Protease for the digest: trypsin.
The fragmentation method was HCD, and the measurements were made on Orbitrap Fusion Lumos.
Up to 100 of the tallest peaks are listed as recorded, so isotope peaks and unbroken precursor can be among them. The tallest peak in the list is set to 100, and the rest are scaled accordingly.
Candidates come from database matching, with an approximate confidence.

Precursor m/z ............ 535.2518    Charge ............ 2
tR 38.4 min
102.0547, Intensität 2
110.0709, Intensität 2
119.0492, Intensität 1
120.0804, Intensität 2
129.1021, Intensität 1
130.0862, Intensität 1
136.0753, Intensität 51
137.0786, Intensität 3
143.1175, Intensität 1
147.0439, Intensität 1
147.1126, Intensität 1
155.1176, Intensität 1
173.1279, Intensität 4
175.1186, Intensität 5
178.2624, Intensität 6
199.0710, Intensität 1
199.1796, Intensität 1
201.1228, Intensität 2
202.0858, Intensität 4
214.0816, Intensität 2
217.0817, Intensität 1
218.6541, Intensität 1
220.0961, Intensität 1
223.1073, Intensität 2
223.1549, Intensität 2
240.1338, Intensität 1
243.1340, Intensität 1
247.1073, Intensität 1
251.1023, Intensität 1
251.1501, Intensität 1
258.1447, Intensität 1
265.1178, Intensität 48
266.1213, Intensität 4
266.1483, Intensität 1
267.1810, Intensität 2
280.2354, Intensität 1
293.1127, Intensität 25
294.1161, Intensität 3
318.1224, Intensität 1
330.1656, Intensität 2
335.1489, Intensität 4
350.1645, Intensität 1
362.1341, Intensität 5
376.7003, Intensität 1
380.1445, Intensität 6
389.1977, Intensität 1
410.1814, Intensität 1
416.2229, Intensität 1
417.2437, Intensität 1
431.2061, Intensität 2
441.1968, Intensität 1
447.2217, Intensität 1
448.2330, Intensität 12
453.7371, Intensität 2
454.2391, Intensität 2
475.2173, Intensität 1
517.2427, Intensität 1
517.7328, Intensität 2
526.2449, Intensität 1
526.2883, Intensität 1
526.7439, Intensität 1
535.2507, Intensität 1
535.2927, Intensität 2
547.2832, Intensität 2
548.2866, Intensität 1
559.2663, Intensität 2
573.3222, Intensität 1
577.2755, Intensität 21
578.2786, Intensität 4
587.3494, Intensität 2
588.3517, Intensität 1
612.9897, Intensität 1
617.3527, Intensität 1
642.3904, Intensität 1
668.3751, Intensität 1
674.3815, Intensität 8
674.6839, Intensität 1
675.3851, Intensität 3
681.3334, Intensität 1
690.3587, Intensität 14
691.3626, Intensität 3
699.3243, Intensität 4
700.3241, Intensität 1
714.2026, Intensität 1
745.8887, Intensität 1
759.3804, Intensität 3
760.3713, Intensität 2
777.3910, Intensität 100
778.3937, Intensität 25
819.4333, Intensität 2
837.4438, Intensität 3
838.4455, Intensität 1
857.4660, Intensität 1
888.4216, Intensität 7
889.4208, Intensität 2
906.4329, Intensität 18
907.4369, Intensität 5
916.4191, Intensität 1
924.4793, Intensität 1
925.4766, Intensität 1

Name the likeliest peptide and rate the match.
YESLELC[Carbamidomethyl]R
Assignment confidence: 0.99

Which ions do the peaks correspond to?
- 102.0547: E immonium
- 136.0753: Y immonium
- 137.0786: Y immonium+i
- 173.1279: internal SL-28
- 175.1186: y1
- 199.0710: internal ES-18
- 201.1228: internal SL
- 217.0817: internal ES
- 243.1340: internal LE
- 265.1178: a2
- 266.1213: a2+i
- 293.1127: b2
- 294.1161: b2+i
- 318.1224: y2-17
- 330.1656: internal ESL
- 335.1489: y2
- 362.1341: b3-18
- 380.1445: b3
- 389.1977: y6^2
- 431.2061: y3-17
- 448.2330: y3
- 475.2173: b4-18
- 526.2449: parent-18^2
- 526.7439: parent-18^2+i
- 535.2507: parent^2
- 559.2663: y4-18
- 577.2755: y4
- 578.2786: y4+i
- 690.3587: y5
- 691.3626: y5+i
- 759.3804: y6-18
- 760.3713: y6-17
- 777.3910: y6
- 778.3937: y6+i
- 888.4216: y7-18
- 889.4208: y7-18+i
- 906.4329: y7
- 907.4369: y7+i

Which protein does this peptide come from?
Clathrin heavy chain (CLTC, A0A096P4W8, Papio anubis), residues 434 to 441.

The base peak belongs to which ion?
The peak at m/z 777.3910 is y6: the last 6 residues (SLELCR), charge 1+.